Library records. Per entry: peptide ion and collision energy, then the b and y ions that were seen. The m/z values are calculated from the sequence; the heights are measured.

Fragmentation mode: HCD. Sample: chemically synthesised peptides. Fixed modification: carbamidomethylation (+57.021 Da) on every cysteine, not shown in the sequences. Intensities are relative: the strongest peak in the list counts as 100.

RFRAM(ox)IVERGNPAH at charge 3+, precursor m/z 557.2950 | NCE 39
• 156.077 / 100 y1
• 227.114 / 4 y2
• 230.643 / 5 b3++
• 266.161 / 2 b4++
• 304.177 / 2 b2
• 324.167 / 7 y3
• 339.679 / 1 b5++
• 460.278 / 1 b3
• 495.231 / 1 y5
• 510.276 / 2 b8++
• 616.838 / 1 b10++
• 673.859 / 3 b11++
• 757.904 / 1 b13++
• 780.375 / 2 y7
• 879.443 / 2 y8
• 992.527 / 1 y9

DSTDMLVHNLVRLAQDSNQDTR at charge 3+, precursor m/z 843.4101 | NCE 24
• 175.119 / 13 y1
• 276.167 / 100 y2
• 419.141 / 17 b4
• 550.181 / 13 b5
• 663.265 / 22 b6
• 691.348 / 10 b12++
• 701.855 / 11 y12++
• 720.327 / 16 y6
• 758.397 / 14 y13++
• 762.334 / 17 b7
• 783.409 / 31 b14++
• 815.419 / 73 y14++
• 847.438 / 12 b15++
• 883.948 / 100 y15++
• 899.393 / 9 b8
• 904.952 / 25 b16++
• 933.482 / 75 y16++
• 963.413 / 11 y8
• 990.024 / 41 y17++
• 1055.545 / 14 y18++
• 1069.518 / 12 b19++
• 1113.058 / 16 y19++
• 1127.032 / 52 b20++

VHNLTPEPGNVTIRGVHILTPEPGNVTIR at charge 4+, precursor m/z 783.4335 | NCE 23
• 175.119 / 4 y1
• 237.135 / 56 b2
• 351.178 / 19 b3
• 378.722 / 22 y7++
• 389.251 / 2 y3
• 464.262 / 17 b4
• 491.769 / 42 y9++
• 530.265 / 2 b10++
• 542.293 / 19 y10++
• 565.309 / 23 b5
• 607.995 / 31 b17+++
• 645.690 / 25 b18+++
• 659.383 / 2 y6
• 683.385 / 16 b19+++
• 717.067 / 25 b20+++
• 723.907 / 2 y13++
• 756.436 / 66 y7
• 780.776 / 12 y22+++
• 791.405 / 6 b7
• 792.432 / 9 b22+++
• 793.426 / 18 b15++
• 842.960 / 7 b16++
• 856.142 / 24 y24+++
• 885.479 / 7 y8
• 889.824 / 15 y25+++
• 911.490 / 25 b17++
• 927.519 / 4 y26+++
• 965.533 / 16 y27+++
• 968.032 / 7 b18++
• 982.532 / 100 y9
• 987.068 / 3 y18++
• 1024.574 / 13 b19++
• 1059.522 / 2 b10
• 1075.097 / 14 b20++
• 1083.579 / 29 y10
• 1122.135 / 2 y21++
• 1170.661 / 9 y22++
• 1196.663 / 12 y11
• 1283.709 / 10 y24++

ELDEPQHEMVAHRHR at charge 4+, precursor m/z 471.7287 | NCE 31
• 175.119 / 15 y1
• 243.134 / 3 b2
• 303.173 / 1 y4++
• 312.178 / 3 y2
• 338.691 / 3 y5++
• 388.225 / 4 y6++
• 391.533 / 9 y9+++
• 434.220 / 5 y10+++
• 453.746 / 8 y7++
• 466.570 / 100 y11+++
• 509.585 / 4 y12+++
• 518.267 / 20 y8++
• 547.927 / 19 y13+++
• 586.796 / 63 y9++
• 650.826 / 21 y10++
• 699.352 / 31 y11++
• 821.387 / 1 y13++

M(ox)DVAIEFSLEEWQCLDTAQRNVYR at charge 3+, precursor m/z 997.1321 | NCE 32
• 175.119 / 17 y1
• 263.070 / 63 b2
• 362.138 / 100 b3
• 433.175 / 35 b4
• 546.259 / 6 b5
• 855.412 / 21 y13++
• 919.934 / 17 y14++
• 984.455 / 14 y15++
• 1007.538 / 41 y8
• 1040.997 / 14 y16++
• 1084.513 / 36 y17++
• 1158.047 / 63 y18++
• 1222.569 / 67 y19++
• 1279.111 / 59 y20++
• 1314.629 / 66 y21++
• 1364.163 / 10 y22++

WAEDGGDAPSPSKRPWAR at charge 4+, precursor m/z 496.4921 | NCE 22
• 175.119 / 1 y1
• 258.124 / 16 b2
• 333.195 / 4 y8+++
• 387.166 / 5 b3
• 394.556 / 48 y10+++
• 418.235 / 26 y11+++
• 456.577 / 3 y12+++
• 475.585 / 4 y13+++
• 494.592 / 14 y14+++
• 499.288 / 22 y8++
• 502.193 / 2 b4
• 532.934 / 19 y15+++
• 542.804 / 10 y9++
• 559.215 / 1 b5
• 575.948 / 59 y16+++
• 591.331 / 100 y10++
• 599.627 / 49 y17+++
• 616.236 / 3 b6
• 626.849 / 8 y11++
• 684.363 / 3 y12++
• 712.873 / 1 y13++
• 731.263 / 27 b7
• 741.384 / 5 y14++
• 798.898 / 4 y15++
• 802.300 / 6 b8